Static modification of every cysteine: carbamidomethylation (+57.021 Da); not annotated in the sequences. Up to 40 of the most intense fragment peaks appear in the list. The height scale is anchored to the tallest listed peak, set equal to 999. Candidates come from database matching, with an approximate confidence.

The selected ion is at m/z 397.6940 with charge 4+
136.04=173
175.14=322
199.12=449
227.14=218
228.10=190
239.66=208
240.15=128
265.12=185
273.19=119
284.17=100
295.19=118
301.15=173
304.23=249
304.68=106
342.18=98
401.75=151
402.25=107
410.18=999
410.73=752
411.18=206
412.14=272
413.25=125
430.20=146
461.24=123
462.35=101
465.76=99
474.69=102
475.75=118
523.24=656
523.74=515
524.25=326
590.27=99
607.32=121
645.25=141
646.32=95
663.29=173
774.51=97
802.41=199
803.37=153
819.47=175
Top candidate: IEYHPEPDEFRR
P(correct): 0.99
Modifications: none | Calculated mass: 1586.7478 Da | Precursor error: -0.5 ppm | Bonds covered: 6 of 11 | Precursor neutral mass: 1586.747 Da | Order not fixed by the main ion series: I1-H4, P7-D8, F10-R11
Fragment annotation: y6++ (410.18), y8++ (523.24), y1 (175.14), y4++ (304.23), y3++ (239.66), y6 (819.47), immonium Y (136.04), y3-NH3 (461.24), y4 (607.32), y7++ (474.69), y4-NH3 (590.27)

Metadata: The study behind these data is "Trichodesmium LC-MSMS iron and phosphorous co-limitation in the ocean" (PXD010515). Organism of origin: Trichodesmium erythraeum IMS101. Experimental condition: strain: IMS101. Digestion of the proteins employed trypsin. Mass spectrometer used: Orbitrap Fusion. MS2 resolution: low (0.5 m/z tolerance).